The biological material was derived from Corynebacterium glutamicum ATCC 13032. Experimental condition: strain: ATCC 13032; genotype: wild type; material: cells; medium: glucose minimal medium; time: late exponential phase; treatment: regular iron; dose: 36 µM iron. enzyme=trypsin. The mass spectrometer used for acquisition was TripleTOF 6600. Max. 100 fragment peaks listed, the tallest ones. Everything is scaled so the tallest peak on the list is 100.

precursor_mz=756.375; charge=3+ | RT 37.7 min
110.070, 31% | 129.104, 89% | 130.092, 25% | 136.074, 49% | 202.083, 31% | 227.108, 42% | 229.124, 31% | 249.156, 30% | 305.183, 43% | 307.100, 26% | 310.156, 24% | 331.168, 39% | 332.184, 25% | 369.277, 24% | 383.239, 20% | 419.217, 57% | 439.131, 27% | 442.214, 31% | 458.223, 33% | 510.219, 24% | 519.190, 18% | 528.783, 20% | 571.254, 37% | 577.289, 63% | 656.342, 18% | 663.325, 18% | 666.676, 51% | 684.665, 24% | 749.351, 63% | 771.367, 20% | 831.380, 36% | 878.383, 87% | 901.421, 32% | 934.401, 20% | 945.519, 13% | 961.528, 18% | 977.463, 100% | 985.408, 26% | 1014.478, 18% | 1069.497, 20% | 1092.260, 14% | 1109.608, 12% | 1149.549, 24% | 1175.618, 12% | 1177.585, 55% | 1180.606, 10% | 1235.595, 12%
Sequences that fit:
1. SKDPEKSELYIVEGDSAGGSAK (fairly high)
Bond coverage: 10 of 21
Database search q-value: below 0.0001
Residues whose order the peaks leave open: S1-K2, P4-E8, L9-Y10, G14-D15, S16-A17, S20-K22
Fragment matches:
977.463 y11
129.104 y1-H2O
878.383 y10
577.289 y7
749.351 y9
419.217 y5
1177.585 b10
136.074 immonium Y
305.183 y3
331.168 b3
901.421 b8
202.083 internal GGS
442.214 b8-H2O++
684.665 y20+++
1235.595 y13-H2O